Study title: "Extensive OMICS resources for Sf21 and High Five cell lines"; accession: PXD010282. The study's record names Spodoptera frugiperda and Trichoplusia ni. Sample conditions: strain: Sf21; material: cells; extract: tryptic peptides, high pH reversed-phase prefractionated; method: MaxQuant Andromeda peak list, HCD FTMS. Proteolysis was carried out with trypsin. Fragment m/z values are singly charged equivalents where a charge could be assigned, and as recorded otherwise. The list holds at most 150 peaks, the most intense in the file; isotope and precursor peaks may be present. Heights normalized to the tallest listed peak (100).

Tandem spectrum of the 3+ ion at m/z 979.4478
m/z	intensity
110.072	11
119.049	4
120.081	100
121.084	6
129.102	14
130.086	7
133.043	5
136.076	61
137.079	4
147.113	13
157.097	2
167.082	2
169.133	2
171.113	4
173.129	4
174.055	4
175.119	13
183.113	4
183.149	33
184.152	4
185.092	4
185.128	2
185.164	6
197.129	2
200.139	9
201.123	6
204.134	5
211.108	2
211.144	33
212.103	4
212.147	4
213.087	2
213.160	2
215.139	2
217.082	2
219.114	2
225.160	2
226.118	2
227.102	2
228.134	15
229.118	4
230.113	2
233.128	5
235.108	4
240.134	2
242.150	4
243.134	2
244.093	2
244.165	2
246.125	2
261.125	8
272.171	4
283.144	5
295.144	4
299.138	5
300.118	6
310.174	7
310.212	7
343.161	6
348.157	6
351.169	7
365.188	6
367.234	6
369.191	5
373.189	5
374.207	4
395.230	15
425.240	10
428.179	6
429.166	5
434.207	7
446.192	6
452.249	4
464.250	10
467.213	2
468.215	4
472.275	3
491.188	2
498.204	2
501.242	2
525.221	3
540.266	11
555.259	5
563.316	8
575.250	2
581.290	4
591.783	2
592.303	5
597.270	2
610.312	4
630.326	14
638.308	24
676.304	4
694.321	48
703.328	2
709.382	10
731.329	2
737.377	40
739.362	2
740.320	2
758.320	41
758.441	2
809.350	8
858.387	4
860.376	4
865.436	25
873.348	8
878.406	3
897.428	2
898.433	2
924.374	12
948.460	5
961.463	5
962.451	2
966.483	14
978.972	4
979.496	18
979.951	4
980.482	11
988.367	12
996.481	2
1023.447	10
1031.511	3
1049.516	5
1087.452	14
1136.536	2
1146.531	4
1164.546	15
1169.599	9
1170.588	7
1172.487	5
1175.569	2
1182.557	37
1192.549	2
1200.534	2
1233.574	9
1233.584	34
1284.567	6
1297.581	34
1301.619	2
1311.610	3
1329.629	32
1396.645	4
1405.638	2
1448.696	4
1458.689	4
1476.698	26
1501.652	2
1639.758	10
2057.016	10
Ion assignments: y1 = 147.113, y2 = 204.134, y3 = 351.169, y4 = 498.204, y6 = 758.320, y7 = 873.348, y8 = 988.367, y9 = 1087.452, y10 = 1200.534, y11 = 1297.581, b5 = 525.221, b6 = 638.308, b7 = 737.377, b7²⁺ = 369.191, b8 = 865.436, b9 = 966.483, b11 = 1182.557, b11²⁺ = 591.783, b12 = 1329.629, b13 = 1476.698, b14 = 1639.758, y1-H2O = 129.102, y1-NH3 = 130.086, y4-CH4SO = 434.207, y5-CH4SO = 597.270, y6-CH4SO = 694.321, y7-CH4SO = 809.350, y8-CH4SO = 924.374, y9-CH4SO = 1023.447, y10-CH4SO = 1136.536, y11-CH4SO = 1233.584, y12-CH4SO = 1396.645, b10-H2O = 1049.516, b11-H2O = 1164.546, b12-H2O = 1311.610, b13-H2O = 1458.689, a6 = 610.312, a7 = 709.382, a13 = 1448.696, internal GL = 171.113, internal PL-CO = 183.149, internal DP-CO = 185.092, internal LV-CO = 185.164, internal VQ-CO = 200.139, internal PL = 211.144, internal QT-H2O = 212.103, internal DP = 213.087, internal LV = 213.160, internal TD = 217.082, internal VQ = 228.134, internal QT = 230.113, internal YP-CO = 233.128, internal YP = 261.125, internal FF = 295.144, internal PLV = 310.212, internal C[+57.0215]LV = 373.189, internal YPL = 374.207, internal PLVD = 425.240, internal QTTD = 446.192, internal PLVDD = 540.266, internal FFYP = 555.259, imm H = 110.072, imm F = 120.081, imm C(cam) = 133.043, imm Y = 136.076, imm F M+1 = 121.084, imm Y M+1 = 137.079, internal PL-CO M+1 = 184.152, internal PL M+1 = 212.147
Putative peptide: HGGLC[+57.0215]LVQTTDFFYPLVDDPYM[+15.9949]M[+15.9949]GK, probability 0.99
Modified residues: carbamidomethylation on C5, oxidation on M22 and oxidation on M23
Precursor mass error: -0.5 ppm
Intensity explained: 72%
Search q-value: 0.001
Neutral mass: 2935.322 Da
Order not fixed by the main ion series: H1-C5, T10-D11, P20-Y21